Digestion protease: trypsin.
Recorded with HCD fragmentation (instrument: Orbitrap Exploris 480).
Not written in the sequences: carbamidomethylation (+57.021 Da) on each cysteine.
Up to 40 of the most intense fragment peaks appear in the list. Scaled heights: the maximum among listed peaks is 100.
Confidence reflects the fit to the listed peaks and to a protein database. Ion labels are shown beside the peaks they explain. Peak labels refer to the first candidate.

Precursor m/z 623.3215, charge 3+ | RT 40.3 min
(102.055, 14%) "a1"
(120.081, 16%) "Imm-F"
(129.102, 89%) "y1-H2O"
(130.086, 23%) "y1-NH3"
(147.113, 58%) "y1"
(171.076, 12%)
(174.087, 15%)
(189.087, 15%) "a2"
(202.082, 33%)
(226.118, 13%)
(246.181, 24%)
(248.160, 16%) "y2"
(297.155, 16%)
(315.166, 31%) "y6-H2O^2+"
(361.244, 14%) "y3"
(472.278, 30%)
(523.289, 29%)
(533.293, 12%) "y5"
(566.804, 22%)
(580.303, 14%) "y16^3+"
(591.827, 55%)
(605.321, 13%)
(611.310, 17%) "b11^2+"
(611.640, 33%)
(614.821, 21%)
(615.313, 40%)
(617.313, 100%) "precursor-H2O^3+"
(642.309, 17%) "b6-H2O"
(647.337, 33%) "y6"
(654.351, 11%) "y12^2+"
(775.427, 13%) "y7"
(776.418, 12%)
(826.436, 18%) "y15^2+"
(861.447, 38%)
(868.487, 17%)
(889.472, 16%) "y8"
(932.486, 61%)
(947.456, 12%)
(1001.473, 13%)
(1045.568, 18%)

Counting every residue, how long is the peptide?
17 residues in total.

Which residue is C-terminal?
Lysine, symbol K.

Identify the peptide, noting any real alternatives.
ESTDKVFTANKNGDLTK
Probability correct: 90%
Likely co-fragmented peptide: NSLANM(ox)KPEVK [z=2] - 202.082: b2; 246.181: y2; 472.278: y4; 861.447: y7; 932.486: y8; 1001.473: b9; 1045.568: y9